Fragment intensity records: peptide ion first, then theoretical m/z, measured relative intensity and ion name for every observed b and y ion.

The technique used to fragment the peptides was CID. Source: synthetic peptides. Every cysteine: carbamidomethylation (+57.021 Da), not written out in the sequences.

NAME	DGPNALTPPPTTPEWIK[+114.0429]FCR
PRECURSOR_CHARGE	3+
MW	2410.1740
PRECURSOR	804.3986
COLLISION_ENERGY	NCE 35
335.150 2.00 <y2>
384.151 1.00 <b4>
455.188 9.00 <b5>
482.218 3.00 <y3>
512.263 2.00 <y6^2+>
568.273 16.00 <b6>
625.311 10.00 <y8^2+>
669.320 29.00 <b7>
675.835 2.00 <y9^2+>
724.356 5.00 <y4>
766.373 3.00 <b8>
774.885 3.00 <y11^2+>
823.411 14.00 <y12^2+>
837.440 2.00 <y5>
863.426 5.00 <b9>
871.938 100.00 <y13^2+>
922.462 62.99 <y14^2+>
979.004 18.99 <y15^2+>
1014.522 8.00 <y16^2+>
1023.519 1.00 <y6>
1071.544 1.00 <y17^2+>
1162.574 2.00 <b12>
1249.615 4.00 <y8>

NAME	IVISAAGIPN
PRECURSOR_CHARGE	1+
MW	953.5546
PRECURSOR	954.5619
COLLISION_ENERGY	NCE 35
326.244 3.00 <b3>
343.198 37.01 <y3>
400.219 43.99 <y4>
471.256 96.00 <y5>
484.313 8.00 <b5>
542.293 42.99 <y6>
555.350 54.00 <b6>
612.372 100.00 <b7>
629.325 56.01 <y7>
725.456 6.00 <b8>
742.409 52.00 <y8>
841.478 3.00 <y9>

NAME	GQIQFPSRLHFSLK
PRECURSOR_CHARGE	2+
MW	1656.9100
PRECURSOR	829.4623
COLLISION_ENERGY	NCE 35
260.197 3.00 <y2>
299.171 7.00 <b3>
347.229 18.99 <y3>
427.230 7.00 <b4>
457.746 2.00 <b8^2+>
494.297 29.00 <y4>
514.288 2.00 <b9^2+>
542.817 3.00 <y9^2+>
574.298 16.00 <b5>
582.817 13.00 <b10^2+>
616.351 18.99 <y10^2+>
631.356 18.99 <y5>
656.352 41.99 <b11^2+>
671.351 18.99 <b6>
680.380 26.00 <y11^2+>
699.867 79.00 <b12^2+>
736.922 37.99 <y12^2+>
744.440 18.99 <y6>
756.410 85.99 <b13^2+>
758.383 5.00 <b7>
800.952 10.00 <y13^2+>
900.541 5.00 <y7>
914.484 15.00 <b8>
987.573 8.00 <y8>
1027.568 38.99 <b9>
1084.626 100.00 <y9>
1164.627 52.98 <b10>
1231.695 36.01 <y10>
1311.696 30.00 <b11>
1359.753 8.00 <y11>
1398.728 7.00 <b12>
1472.837 2.00 <y12>
1511.812 4.00 <b13>

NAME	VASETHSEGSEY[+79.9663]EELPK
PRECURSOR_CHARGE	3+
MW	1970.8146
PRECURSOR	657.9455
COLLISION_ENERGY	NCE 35
244.166 5.00 <y2>
258.145 6.00 <b3>
357.250 2.00 <y3>
387.187 8.00 <b4>
486.292 4.00 <y4>
488.235 1.00 <b5>
493.215 3.00 <b10^2+>
494.207 2.00 <y7^2+>
537.723 6.00 <y8^2+>
557.736 8.00 <b11^2+>
566.234 3.00 <y9^2+>
615.335 4.00 <y5>
625.294 10.00 <b6>
630.755 6.00 <y10^2+>
674.271 2.00 <y11^2+>
679.251 2.00 <b12^2+>
712.326 2.00 <b7>
742.801 1.00 <y12^2+>
743.772 3.00 <b13^2+>
793.325 6.00 <y13^2+>
808.293 4.00 <b14^2+>
841.369 3.00 <b8>
857.846 4.00 <y14^2+>
858.365 8.00 <y6>
864.835 7.00 <b15^2+>
898.390 2.00 <b9>
901.362 100.00 <y15^2+>
913.362 2.00 <b16^2+>
936.880 17.00 <y16^2+>
985.422 1.00 <b10>
987.407 2.00 <y7>
1131.461 1.00 <y9>

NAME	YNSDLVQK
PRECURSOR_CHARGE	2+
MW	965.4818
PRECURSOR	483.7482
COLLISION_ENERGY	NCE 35
147.113 6.45 <y1>
244.166 3.23 <y4^2+>
275.171 6.45 <y2>
278.114 39.79 <b2>
345.195 1.07 <y6^2+>
365.146 4.30 <b3>
374.240 6.45 <y3>
402.217 1.07 <y7^2+>
593.257 2.15 <b5>
602.351 10.75 <y5>
689.383 100.00 <y6>
692.325 3.23 <b6>
803.426 21.51 <y7>
820.384 6.45 <b7>